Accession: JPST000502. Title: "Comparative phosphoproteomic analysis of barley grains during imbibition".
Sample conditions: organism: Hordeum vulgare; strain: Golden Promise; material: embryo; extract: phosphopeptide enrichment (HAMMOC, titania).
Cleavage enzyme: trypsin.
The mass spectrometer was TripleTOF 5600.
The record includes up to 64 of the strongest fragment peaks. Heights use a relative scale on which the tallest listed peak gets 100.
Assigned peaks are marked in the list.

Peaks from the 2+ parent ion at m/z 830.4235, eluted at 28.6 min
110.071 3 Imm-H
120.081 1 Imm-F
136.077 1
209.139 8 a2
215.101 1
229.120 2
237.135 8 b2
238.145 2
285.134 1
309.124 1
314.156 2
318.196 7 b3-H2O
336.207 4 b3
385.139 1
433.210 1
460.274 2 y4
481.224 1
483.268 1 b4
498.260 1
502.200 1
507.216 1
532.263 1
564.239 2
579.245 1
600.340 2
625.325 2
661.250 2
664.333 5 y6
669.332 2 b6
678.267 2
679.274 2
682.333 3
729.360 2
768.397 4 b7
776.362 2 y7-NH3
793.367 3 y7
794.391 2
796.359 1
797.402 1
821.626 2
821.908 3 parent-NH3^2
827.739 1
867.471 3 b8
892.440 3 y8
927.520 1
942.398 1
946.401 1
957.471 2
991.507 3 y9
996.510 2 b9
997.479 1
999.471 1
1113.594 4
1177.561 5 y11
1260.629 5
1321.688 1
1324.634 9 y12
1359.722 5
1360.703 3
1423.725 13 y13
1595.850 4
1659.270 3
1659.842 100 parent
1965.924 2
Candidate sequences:
  HVVFGEVVEGM[Oxidation]DVVK [99%]
Calculated mass: 1658.8338 Da | Share of listed intensity explained: 71% | Bond coverage: 8 of 14 | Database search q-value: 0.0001